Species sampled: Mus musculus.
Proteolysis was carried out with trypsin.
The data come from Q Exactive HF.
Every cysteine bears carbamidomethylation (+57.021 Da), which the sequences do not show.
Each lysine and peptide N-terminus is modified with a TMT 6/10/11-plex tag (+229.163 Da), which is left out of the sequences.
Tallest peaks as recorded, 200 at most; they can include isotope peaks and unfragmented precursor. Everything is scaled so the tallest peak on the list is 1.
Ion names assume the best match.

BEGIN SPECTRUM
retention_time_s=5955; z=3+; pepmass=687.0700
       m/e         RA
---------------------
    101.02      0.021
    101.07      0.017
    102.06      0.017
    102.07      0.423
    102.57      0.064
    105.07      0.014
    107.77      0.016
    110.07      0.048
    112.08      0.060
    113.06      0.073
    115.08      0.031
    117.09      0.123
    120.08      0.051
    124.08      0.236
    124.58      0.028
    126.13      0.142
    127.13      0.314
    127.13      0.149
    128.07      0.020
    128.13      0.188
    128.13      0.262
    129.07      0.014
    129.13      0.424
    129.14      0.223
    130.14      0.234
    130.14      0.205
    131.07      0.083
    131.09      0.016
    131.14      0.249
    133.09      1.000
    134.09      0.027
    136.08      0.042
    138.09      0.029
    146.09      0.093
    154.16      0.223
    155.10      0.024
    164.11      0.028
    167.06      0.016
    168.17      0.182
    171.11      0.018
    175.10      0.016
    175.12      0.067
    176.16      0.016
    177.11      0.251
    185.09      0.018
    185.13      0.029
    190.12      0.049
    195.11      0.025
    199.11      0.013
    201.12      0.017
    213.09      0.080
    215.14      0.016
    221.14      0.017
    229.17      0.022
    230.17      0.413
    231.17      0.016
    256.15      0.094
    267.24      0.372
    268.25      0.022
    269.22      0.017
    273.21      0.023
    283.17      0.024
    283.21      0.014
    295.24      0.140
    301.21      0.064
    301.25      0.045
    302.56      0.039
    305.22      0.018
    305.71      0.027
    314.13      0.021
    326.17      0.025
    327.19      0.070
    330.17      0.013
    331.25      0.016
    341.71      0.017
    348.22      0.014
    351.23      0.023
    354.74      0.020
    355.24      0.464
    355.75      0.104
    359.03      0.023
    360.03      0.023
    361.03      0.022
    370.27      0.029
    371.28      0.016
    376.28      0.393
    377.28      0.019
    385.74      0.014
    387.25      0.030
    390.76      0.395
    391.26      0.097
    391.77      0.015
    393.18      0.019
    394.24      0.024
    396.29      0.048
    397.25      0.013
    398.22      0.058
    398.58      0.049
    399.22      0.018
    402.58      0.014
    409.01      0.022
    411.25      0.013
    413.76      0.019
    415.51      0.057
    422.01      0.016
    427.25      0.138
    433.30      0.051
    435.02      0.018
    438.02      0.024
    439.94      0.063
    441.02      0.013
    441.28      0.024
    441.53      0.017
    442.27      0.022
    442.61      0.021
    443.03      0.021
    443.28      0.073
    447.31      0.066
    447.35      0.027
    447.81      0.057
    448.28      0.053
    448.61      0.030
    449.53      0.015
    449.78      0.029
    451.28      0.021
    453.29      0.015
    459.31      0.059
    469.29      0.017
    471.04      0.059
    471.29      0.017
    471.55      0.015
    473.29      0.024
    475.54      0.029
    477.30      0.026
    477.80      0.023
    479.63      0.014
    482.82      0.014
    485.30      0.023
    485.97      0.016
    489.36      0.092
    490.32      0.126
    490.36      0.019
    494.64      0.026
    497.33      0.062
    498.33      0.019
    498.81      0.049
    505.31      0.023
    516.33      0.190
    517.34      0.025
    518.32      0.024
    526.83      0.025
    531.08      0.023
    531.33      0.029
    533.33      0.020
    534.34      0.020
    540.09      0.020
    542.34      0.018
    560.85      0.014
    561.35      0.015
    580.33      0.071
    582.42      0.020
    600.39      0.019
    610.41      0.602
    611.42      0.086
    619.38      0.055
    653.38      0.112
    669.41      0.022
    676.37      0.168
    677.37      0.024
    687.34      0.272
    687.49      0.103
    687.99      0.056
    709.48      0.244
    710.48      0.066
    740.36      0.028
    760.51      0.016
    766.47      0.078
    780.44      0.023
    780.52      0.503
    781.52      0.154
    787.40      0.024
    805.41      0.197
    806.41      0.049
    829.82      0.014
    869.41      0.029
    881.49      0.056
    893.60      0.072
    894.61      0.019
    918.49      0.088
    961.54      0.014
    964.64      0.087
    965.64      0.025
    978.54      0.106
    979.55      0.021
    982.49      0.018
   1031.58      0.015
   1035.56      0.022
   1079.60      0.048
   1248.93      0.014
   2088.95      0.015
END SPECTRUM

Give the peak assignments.
- 376.28: y(1)
- 580.33: y(3)
- 740.36: y(4)
- 869.41: y(5)
- 982.49: y(6)
- 301.21: b(1)
- 497.33: b(3)
- 610.41: b(4)
- 709.48: b(5)
- 780.52: b(6)
- 893.60: b(7)
- 964.64: b(8)
- 459.31: y(2)-CH4SO
- 516.33: y(3)-CH4SO
- 676.37: y(4)-CH4SO
- 805.41: y(5)-CH4SO
- 918.49: y(6)-CH4SO
- 1031.58: y(7)-CH4SO
- 273.21: a(1)
- 582.42: a(4)
- 102.06: imm(E)
- 230.17: intact tag
- 126.13: tag reporter
- 127.13: tag reporter
- 127.13: tag reporter
- 128.13: tag reporter
- 128.13: tag reporter
- 129.13: tag reporter
- 129.14: tag reporter
- 130.14: tag reporter
- 130.14: tag reporter
- 131.14: tag reporter
- 231.17: intact tag isotope
- 377.28: y(1) isotope
- 498.33: b(3) isotope
- 517.34: y(3)-CH4SO isotope
- 611.42: b(4) isotope
- 677.37: y(4)-CH4SO isotope
- 710.48: b(5) isotope
- 781.52: b(6) isotope
- 806.41: y(5)-CH4SO isotope
- 894.61: b(7) isotope
- 965.64: b(8) isotope

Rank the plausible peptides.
{"APVLVALALIECGM(+15.99)K": 0.90}